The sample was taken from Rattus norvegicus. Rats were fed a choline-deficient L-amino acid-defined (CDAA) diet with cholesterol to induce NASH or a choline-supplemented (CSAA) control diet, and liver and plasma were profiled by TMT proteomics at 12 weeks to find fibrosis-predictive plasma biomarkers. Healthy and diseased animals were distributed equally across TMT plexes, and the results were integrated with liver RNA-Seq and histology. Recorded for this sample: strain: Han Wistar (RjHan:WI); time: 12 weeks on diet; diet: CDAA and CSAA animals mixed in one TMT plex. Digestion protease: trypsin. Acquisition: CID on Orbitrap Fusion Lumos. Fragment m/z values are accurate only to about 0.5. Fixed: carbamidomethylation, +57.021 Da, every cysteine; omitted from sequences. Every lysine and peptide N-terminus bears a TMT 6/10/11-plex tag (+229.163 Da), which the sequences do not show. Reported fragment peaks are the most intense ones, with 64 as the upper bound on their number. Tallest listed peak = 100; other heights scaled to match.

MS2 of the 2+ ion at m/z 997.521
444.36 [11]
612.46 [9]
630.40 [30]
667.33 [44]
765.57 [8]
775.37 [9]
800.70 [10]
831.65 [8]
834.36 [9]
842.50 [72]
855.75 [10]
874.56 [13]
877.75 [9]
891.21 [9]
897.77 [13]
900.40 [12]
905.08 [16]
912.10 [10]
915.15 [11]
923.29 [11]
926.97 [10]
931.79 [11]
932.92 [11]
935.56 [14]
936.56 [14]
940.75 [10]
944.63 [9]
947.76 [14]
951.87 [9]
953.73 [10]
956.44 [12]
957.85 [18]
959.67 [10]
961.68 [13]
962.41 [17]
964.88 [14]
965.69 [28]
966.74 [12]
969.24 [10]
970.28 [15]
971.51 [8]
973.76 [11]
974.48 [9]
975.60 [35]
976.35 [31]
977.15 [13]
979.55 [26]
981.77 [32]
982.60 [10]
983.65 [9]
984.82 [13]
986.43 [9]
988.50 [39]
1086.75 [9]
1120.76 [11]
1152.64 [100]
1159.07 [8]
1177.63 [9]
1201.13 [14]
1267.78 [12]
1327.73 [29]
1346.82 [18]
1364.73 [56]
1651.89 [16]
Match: FWLVVNEEGNMVTAR - probable
Mods: only the fixed ones; Elemental formula: C87[13C]4H141N22[15N]O25S; Calculated mass: 1993.0294 Da; Share of listed intensity explained: 3%; Bonds covered: 2 of 14; Protein match: RCG20363, isoform CRA_a (Mtarc1, A6JGP5); Location: 96-110; Protein's organism: Rattus norvegicus; Measured neutral mass: 1993.027 Da
Labelled peaks:
b5: 874.56
y10: 1120.76
b4: 775.37